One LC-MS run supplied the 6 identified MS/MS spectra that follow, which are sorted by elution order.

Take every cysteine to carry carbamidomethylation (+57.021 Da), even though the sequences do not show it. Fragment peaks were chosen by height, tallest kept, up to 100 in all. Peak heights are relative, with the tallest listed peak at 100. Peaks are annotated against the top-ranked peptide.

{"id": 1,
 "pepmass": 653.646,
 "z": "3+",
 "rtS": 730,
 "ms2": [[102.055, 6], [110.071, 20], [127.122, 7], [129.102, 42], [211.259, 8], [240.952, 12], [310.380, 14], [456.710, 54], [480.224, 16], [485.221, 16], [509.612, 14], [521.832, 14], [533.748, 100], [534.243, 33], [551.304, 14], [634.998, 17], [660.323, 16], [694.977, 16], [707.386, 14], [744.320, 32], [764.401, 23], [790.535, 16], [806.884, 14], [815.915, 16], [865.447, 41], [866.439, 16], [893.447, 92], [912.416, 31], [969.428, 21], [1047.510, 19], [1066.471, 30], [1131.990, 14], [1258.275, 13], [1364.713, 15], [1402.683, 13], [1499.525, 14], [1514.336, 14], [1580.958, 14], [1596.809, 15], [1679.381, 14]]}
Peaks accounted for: y10++ = 533.748, b9+ = 893.447, y8++ = 456.710, a9+ = 865.447, y6+ = 744.320, y8+ = 912.416, y10+ = 1066.471, b8+ = 764.401, y9+ = 969.428, immonium H = 110.071, b11+ = 1047.510, y9++ = 485.221, b7+ = 707.386, immonium E = 102.055
Top hit: RPPPSTAGEPGPAGCHQSR
Confidence: 90%

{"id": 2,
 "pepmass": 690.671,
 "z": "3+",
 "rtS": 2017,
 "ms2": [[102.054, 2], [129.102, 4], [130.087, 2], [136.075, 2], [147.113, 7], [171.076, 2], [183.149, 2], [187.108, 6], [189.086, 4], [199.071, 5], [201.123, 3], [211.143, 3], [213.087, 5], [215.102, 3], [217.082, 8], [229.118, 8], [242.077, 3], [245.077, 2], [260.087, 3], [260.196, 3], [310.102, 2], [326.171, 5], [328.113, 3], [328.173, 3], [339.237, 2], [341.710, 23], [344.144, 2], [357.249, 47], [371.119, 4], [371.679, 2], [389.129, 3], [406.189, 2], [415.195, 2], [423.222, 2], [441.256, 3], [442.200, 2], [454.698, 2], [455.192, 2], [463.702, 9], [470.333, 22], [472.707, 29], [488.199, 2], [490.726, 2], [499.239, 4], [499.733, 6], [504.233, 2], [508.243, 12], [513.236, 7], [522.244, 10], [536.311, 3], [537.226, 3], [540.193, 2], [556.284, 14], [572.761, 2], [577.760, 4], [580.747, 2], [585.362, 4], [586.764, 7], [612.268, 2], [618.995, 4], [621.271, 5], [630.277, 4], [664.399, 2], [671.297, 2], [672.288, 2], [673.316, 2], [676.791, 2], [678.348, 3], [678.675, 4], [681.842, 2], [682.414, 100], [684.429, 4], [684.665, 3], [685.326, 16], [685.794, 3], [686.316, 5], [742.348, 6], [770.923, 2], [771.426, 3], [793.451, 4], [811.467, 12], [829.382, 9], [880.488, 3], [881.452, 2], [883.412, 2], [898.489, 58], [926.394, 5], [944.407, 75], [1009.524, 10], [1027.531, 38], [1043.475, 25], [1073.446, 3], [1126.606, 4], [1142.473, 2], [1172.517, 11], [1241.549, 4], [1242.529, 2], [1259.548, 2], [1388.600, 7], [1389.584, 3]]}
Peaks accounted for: y6+ = 682.414, b9+ = 944.407, y8+ = 898.489, y3+ = 357.249, y9+ = 1027.531, b9++ = 472.707, b10+ = 1043.475, y6++ = 341.710, y4+ = 470.333, b6+ = 685.326, b5+ = 556.284, b11+ = 1172.517, b10++ = 522.244, y9-H2O+ = 1009.524, b8+ = 829.382, b9-H2O++ = 463.702, int(ES) = 217.082, int(LD) = 229.118, b10-H2O++ = 513.236, y1+ = 147.113, b11++ = 586.764, b13+ = 1388.600, b7+ = 742.348, int(DV-CO) = 187.108, b9-H2O+ = 926.394, int(ES-H2O) = 199.071, int(PD) = 213.087, b12-H2O++ = 621.271, int(PDL) = 326.171, y7-H2O+ = 793.451, y5+ = 585.362, b11-H2O++ = 577.760, b12-H2O+ = 1241.549, b12++ = 630.277, int(ES-CO) = 189.086, y10+ = 1126.606, y1-H2O+ = 129.102, b13-H2O++ = 685.794, int(LD-CO) = 201.123, b4+ = 441.256, int(GSD) = 260.087, int(GSD-H2O) = 242.077, int(DV) = 215.102, int(LP) = 211.143, y2+ = 260.196, b3+ = 328.173, int(PDLPL) = 536.311, precursor-H2O+++ = 684.665, int(DEGS) = 389.129, b12+ = 1259.548, y1-NH3+ = 130.087, int(LP-CO) = 183.149, b12-NH3+ = 1242.529, y3-H2O+ = 339.237, int(DE) = 245.077, b8-H2O++ = 406.189, int(PDLP) = 423.222, immonium E = 102.054, b8++ = 415.195, y6-H2O+ = 664.399, b7++ = 371.679, int(DVE) = 344.144
Top hit: GNRLDEGSDVESEPDLPLK
Confidence: 99%

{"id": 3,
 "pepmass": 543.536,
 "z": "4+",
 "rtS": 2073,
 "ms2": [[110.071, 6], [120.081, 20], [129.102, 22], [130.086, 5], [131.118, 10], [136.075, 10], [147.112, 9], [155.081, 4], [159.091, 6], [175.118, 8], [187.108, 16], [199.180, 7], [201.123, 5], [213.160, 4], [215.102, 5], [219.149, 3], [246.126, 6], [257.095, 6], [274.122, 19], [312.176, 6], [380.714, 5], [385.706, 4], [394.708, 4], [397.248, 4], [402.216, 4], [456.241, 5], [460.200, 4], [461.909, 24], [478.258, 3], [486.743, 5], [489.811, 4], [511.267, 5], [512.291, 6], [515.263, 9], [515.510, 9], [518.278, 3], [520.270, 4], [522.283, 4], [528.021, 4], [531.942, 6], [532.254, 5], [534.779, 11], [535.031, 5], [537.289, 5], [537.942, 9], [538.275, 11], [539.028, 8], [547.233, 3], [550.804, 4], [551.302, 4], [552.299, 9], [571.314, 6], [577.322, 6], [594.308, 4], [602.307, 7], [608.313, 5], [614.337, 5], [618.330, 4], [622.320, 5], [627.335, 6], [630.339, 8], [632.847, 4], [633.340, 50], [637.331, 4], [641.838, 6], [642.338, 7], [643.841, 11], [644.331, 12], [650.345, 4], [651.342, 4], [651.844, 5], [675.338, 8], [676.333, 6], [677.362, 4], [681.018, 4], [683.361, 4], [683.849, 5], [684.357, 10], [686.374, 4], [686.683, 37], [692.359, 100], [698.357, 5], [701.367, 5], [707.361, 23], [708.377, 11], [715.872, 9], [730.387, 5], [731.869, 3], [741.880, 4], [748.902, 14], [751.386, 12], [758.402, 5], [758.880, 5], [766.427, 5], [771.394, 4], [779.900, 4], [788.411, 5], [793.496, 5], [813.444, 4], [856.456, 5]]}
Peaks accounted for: y12++ = 692.359, y16+++ = 633.340, y17+++ = 686.683, y12+++ = 461.909, immonium F = 120.081, b2+ = 274.122, y13++ = 748.902, y11++ = 643.841, y17++++ isotope = 515.510, y17++++ = 515.263, y1+ = 175.118, precursor-H2O++++ = 539.028, b5+ = 675.338, immonium H = 110.071, y15+++ = 571.314, y4+ = 512.291, y2+ = 312.176, immonium W = 159.091, a2+ = 246.126, b6+ = 788.411, y6++ = 380.714, int(SI) = 201.123, y10++ = 608.313, y15++ = 856.456, y12-NH3++ = 683.849, y12-H2O++ = 683.361, int(WSK) = 402.216, b6-NH3+ = 771.394, b3+ = 460.200, b6++ = 394.708, y9++ isotope = 551.302, b13+++ = 520.270, b13++ = 779.900, b6-H2O++ = 385.706, y9++ = 550.804, b4+ = 547.233
Top hit: LCWSKLPADRPSFTSIHR
Confidence: 99%

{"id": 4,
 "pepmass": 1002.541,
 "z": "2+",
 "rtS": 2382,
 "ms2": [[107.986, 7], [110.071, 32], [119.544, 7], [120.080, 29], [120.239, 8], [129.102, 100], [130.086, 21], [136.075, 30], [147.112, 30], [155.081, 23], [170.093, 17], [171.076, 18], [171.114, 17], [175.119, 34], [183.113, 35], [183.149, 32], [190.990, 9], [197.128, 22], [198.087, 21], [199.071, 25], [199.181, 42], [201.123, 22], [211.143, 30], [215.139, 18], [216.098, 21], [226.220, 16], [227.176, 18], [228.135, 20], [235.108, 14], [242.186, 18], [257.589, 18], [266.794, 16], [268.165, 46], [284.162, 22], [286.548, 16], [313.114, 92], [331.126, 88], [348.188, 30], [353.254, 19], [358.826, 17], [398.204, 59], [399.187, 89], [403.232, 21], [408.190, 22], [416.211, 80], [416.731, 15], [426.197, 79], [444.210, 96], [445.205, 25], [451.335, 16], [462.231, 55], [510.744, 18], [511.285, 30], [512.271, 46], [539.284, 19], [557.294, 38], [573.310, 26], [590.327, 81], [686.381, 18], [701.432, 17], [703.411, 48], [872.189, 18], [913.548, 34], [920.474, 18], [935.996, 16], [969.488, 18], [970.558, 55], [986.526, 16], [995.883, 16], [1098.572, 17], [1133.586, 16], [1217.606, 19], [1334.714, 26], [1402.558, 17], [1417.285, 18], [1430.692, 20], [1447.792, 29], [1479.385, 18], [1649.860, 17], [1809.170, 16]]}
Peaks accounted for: y1-H2O+ = 129.102, b5+ = 444.210, b4-H2O+ = 313.114, b4+ = 331.126, y5+ = 590.327, a5+ = 416.211, b5-H2O+ = 426.197, y4+ = 462.231, y6+ = 703.411, int(GPI) = 268.165, int(LI-CO) = 199.181, b6+ = 557.294, y8+ = 913.548, int(PI-CO) = 183.149, immonium Y = 136.075, int(PI) = 211.143, y3+ = 348.188, y1+ = 147.112, y13+ = 1447.792, y12+ = 1334.714, y4-NH3+ = 445.205, int(GP) = 155.081, y1-NH3+ = 130.086, b3+ = 216.098, b3-H2O+ = 198.087, int(IN) = 228.135, b6-H2O+ = 539.284, int(LI) = 227.176, y6-NH3+ = 686.381, int(IK) = 242.186
Top hit: GGTDLIINSYGPIIKNNSK
Confidence: 99%

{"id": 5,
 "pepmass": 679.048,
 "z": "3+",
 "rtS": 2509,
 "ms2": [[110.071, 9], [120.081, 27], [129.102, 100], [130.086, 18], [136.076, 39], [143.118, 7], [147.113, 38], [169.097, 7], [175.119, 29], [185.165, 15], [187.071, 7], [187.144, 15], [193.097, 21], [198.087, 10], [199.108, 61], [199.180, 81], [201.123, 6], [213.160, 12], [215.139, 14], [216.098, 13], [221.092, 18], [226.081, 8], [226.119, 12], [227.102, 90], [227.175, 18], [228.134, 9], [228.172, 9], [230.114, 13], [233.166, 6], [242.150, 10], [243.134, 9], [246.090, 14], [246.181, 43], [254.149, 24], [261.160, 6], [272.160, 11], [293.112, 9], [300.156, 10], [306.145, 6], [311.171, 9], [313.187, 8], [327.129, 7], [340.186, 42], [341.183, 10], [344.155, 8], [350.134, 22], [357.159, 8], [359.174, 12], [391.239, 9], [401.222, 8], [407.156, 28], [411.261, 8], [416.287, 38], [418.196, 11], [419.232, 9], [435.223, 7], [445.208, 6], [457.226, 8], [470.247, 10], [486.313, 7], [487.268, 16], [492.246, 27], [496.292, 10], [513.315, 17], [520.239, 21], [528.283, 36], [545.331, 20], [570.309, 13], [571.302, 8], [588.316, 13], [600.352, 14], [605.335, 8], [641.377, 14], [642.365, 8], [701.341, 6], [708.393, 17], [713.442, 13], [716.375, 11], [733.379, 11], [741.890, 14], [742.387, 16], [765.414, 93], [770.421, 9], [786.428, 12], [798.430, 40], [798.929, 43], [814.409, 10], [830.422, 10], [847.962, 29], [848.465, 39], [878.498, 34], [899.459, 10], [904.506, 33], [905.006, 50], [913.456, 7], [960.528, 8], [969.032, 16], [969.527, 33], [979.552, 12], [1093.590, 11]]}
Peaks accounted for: y1-H2O+ = 129.102, y7+ = 765.414, a2+ = 199.180, y2+ = 246.181, immonium Y = 136.076, y4+ = 416.287, y1+ = 147.113, y8+ = 878.498, int(GYEG) = 407.156, int(TLG-H2O) = 254.149, int(GYE) = 350.134, y5+ = 545.331, y1-NH3+ = 130.086, b2+ = 227.175, y6+ = 708.393, int(IKMN) = 487.268, b5+ = 600.352, b6+ = 713.442, int(MNL) = 359.174, y9+ = 979.552, int(TLG) = 272.160, y10+ = 1093.590, b15-NH3++ = 830.422, int(EGI) = 300.156, y2-H2O+ = 228.172, int(TQN) = 344.155, b4+ = 486.313, int(TLGY) = 435.223, int(TQNT) = 445.208
Top hit: LIKMNLTQNTLGYEGIVK
Confidence: 99%

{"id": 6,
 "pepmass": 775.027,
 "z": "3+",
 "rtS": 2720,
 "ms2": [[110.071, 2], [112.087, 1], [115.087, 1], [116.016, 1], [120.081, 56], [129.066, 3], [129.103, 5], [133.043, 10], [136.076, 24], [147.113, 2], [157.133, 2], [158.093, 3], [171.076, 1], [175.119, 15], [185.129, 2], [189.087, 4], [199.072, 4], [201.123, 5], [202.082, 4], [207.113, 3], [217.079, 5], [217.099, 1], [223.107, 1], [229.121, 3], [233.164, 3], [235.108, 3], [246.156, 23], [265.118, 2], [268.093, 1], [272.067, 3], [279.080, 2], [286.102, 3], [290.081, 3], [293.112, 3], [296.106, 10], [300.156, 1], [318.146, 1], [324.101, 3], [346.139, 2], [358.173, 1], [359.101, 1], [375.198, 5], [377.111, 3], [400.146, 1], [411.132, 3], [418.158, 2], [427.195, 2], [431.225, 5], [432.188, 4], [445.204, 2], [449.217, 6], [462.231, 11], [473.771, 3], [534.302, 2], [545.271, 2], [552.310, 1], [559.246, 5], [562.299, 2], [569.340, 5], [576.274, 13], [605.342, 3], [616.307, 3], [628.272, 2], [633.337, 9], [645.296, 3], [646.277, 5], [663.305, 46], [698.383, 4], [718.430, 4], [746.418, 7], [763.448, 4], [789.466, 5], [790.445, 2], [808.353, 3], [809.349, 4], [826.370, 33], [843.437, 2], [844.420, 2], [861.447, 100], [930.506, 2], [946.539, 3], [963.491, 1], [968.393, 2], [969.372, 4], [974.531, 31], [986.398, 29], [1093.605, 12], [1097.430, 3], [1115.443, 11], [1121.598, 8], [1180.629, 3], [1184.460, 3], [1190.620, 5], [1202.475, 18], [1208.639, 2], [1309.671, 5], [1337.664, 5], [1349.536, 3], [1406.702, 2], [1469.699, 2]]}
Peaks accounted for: b7+ = 861.447, immonium F = 120.081, y6+ = 663.305, y7+ = 826.370, b8+ = 974.531, y8+ = 986.398, immonium Y = 136.076, y2+ = 246.156, y10+ = 1202.475, y1+ = 175.119, y5+ = 576.274, a9+ = 1093.605, y9+ = 1115.443, y4+ = 462.231, immonium C(cam) = 133.043, int(CY-CO) = 296.106, b5+ = 633.337, b9+ = 1121.598, b6+ = 746.418, b3+ = 449.217, y6-NH3+ = 646.277, y5-NH3+ = 559.246, a11+ = 1309.671, b7++ = 431.225, b11+ = 1337.664, y3+ = 375.198, b10-H2O+ = 1190.620, a6+ = 718.430, int(SN) = 202.082, y7-NH3+ = 809.349, y8-NH3+ = 969.372, b3-NH3+ = 432.188, int(SEC) = 377.111, y11+ = 1349.536, y6-H2O+ = 645.296, a10+ = 1180.629, y9-H2O+ = 1097.430, int(FS) = 235.108, a5+ = 605.342, y1-NH3+ = 158.093, int(EC-H2O) = 272.067, y7-H2O+ = 808.353, y10-H2O+ = 1184.460, a8+ = 946.539, int(CYS) = 411.132, int(EC) = 290.081, b5-NH3+ = 616.307, b2+ = 293.112, int(FS-CO) = 207.113, int(CY) = 324.101, b10+ = 1208.639, b4+ = 562.299, b7-NH3+ = 844.420, a2+ = 265.118, y8-H2O+ = 968.393, b4-NH3+ = 545.271, int(LA) = 185.129, y4-NH3+ = 445.204, b7-H2O+ = 843.437, a4+ = 534.302, int(LA-CO) = 157.133, int(SNSE) = 418.158, int(FS-H2O) = 217.099, y4-NH3++ = 223.107, int(ALD) = 300.156, immonium R-NH3 = 112.087, y3-NH3+ = 358.173, int(SEC-H2O) = 359.101
Top hit: YERLALDLFSECYSNSEAR
Confidence: 99%

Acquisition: Sample conditions: run type: standard. How were the ions fragmented? By HCD. Source: synthetic peptides.